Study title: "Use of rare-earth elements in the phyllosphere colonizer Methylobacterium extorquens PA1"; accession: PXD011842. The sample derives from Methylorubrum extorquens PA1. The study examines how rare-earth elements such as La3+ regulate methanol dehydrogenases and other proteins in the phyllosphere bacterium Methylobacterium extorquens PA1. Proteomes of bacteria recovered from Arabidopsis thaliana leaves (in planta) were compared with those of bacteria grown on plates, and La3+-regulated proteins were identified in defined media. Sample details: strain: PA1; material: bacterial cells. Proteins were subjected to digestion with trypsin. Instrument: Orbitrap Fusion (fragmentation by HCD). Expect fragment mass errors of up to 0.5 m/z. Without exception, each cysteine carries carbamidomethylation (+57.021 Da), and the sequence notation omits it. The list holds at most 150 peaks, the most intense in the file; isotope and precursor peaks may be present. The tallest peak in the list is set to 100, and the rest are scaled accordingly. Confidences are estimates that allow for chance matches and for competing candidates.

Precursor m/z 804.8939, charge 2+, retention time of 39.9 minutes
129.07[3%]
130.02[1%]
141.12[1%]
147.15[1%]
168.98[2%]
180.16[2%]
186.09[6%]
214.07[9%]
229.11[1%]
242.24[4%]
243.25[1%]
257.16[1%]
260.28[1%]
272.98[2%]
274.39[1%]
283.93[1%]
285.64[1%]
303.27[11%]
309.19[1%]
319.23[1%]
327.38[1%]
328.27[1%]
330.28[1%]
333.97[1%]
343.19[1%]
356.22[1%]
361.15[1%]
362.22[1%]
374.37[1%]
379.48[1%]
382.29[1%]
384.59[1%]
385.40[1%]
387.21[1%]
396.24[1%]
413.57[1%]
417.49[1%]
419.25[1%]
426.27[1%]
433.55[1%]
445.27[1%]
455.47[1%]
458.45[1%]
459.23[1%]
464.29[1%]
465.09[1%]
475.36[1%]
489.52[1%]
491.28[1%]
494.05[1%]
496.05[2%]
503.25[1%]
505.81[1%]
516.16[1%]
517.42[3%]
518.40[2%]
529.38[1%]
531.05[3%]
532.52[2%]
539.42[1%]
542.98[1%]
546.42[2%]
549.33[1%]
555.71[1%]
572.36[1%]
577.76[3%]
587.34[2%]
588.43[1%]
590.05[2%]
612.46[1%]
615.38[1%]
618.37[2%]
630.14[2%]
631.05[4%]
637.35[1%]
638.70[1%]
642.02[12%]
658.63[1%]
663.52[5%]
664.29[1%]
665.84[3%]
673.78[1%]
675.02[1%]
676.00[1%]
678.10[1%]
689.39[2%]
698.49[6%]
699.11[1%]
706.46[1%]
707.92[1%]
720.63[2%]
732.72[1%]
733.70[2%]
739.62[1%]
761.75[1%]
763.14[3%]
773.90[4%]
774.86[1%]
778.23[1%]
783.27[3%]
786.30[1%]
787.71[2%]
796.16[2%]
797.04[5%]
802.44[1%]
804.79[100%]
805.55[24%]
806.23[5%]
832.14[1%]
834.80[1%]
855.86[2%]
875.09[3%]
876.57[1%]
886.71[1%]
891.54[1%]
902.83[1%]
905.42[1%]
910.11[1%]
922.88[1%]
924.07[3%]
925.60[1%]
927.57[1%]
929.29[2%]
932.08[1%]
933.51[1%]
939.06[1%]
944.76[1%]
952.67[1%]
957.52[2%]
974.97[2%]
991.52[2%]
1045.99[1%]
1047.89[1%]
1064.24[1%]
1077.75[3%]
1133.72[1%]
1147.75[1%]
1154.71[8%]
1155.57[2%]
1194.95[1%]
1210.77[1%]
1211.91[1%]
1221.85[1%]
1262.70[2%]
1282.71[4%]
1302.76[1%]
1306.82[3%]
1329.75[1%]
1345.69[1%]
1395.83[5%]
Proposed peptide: NVLKYDNVMNDQR, probability 0.99
Modified residues: none | Elemental formula: C67H109N21O23S | Theoretical neutral mass: 1607.7726 Da | Precursor mass error: +0.4 ppm | Explained intensity: 24% | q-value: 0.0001 | Protein match: Protein translocase subunit SecA (secA, B7KUB4) | Protein positions: 677-689 | Order taken from the database: N1-V2, N7-V8, N10-D11, Q12-R13
Matched peaks:
ion	m/z
a2	186.09
b2	214.07
y2	303.27
b3-H2O	309.19
b3	327.38
b4	455.47
y4	532.52
b5	618.37
y10^2+	642.02
y5	663.52
y11^2+	698.49
b6	733.70
parent-H2O^2+	796.16
y7	876.57
y8	991.52
b9	1077.75
y9	1154.71
y9 iso1	1155.57
y10	1282.71
b11	1306.82
y11	1395.83